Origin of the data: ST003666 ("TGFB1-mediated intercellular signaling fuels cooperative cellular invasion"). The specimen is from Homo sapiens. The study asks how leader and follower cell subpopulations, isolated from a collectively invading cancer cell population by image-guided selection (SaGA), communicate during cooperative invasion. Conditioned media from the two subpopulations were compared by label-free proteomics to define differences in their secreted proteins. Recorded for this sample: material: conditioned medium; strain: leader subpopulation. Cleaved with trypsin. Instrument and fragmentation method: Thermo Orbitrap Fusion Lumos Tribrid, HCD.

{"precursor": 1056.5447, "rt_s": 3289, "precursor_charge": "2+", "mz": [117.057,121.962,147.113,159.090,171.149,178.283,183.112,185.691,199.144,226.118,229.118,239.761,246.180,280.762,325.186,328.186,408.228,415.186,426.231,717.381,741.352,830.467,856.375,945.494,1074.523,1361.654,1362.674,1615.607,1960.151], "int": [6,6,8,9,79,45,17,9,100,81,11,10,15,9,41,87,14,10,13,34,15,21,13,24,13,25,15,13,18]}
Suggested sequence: VVEVPQVTWEDIGGLEDVK
P(correct): 99%
Runners-up: none in contention
Modifications: none
Precursor error: -1.8 ppm
Explained intensity: 76%
Cleavages seen: 9 of 18
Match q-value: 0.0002
Taxon: Homo sapiens
Neutral mass: 2111.075 Da
Stretches of unproven order: V4-V7, T8-W9, G13-D17
Peak labels: b2 (199.144), b3 (328.186), internal PQ (226.118), a2 (171.149), internal VPQ (325.186), y7 (717.381), y12 (1361.654), y9 (945.494), y8 (830.467), y2 (246.180), internal PQVTWE (741.352), internal PQVT (426.231), y10 (1074.523), internal VE (229.118), immonium W (159.090), y1 (147.113)